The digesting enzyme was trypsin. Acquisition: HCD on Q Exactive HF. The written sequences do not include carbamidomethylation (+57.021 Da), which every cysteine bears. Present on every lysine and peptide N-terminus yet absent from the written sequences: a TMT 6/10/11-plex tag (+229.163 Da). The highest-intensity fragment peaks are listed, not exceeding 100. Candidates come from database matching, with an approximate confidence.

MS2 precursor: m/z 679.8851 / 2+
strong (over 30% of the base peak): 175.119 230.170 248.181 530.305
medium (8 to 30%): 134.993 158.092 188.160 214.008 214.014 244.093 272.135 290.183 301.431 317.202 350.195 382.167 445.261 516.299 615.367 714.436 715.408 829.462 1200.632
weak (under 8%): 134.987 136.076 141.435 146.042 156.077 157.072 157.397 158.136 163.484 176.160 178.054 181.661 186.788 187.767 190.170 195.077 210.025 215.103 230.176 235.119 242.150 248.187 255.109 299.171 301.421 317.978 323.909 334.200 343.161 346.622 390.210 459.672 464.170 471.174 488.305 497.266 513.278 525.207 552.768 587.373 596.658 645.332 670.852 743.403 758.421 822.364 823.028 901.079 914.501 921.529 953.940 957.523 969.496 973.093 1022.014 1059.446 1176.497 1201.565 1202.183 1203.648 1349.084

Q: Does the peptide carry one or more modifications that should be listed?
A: The answer is no.

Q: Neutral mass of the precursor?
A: 1357.756 Da, obtained as 2 × (m/z − 1.00728).

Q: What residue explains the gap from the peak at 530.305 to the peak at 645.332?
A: The residue mass of aspartate (D) is 115.027, which matches the gap of 115.027.

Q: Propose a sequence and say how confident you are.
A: SQAVVDQINR
Posterior probability: 0.99

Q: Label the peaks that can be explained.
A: y1-NH3 = 158.092, y1 = 175.119, whole tag = 230.170, y2-NH3 = 272.135, QAV internal = 299.171, b1 = 317.202, VDQ internal = 343.161, b2 = 445.261, a3 = 488.305, y4-NH3 = 513.278, b3 = 516.299, y4 = 530.305, a4 = 587.373, b4 = 615.367, y5 = 645.332, b5 = 714.436, b6 = 829.462, y8 = 914.501, b7 = 957.523